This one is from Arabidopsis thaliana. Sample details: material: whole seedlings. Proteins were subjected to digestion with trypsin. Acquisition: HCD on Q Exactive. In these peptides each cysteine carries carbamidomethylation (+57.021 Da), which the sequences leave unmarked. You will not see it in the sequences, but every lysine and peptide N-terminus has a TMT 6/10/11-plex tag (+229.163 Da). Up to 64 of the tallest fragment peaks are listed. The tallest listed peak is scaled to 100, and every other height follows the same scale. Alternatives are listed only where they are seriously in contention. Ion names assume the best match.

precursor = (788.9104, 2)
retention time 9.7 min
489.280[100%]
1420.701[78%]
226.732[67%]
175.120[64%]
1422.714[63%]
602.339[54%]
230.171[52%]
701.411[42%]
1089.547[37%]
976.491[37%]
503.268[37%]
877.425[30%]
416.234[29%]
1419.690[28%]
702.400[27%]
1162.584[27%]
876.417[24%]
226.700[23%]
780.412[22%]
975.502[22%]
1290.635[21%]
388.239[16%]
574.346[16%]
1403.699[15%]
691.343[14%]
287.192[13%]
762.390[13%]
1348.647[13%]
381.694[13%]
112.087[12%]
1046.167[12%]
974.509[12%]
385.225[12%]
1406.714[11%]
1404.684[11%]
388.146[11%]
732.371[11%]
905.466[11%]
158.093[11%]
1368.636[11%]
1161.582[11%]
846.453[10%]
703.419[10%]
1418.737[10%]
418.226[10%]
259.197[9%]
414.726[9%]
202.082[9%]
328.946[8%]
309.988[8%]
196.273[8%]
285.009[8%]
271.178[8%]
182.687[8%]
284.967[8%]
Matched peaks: 175.120 = y(1) +R; 489.280 = y(4) +SNL; 732.371 = y(7) +GAD; 876.417 = y(9) +SG; 975.502 = y(10) +V; 1161.582 = y(12) +SV; 1290.635 = y(13) +E; 287.192 = b(1) +G; 416.234 = b(2) +E; 503.268 = b(3) +S; 602.339 = b(4) +V; 701.411 = b(5) +V; 158.093 = y(1)-17; 271.178 = y(2)-17; 385.225 = y(3)-17; 259.197 = a(1); 388.239 = a(2); 574.346 = a(4); 780.412 = precursor-17^2; 202.082 = int SN; 388.146 = int ADSN; 112.087 = Imm-R-17; 230.171 = whole tag
Peptide candidates:
* GESVVSGGADSNLR (90%)
Elemental formula: C61[13C]4H110N19[15N]O25
Theoretical neutral mass: 1575.8056 Da
Explained intensity: 48%
Bond coverage: 8 of 13
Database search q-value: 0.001
Observed mass: 1575.806 Da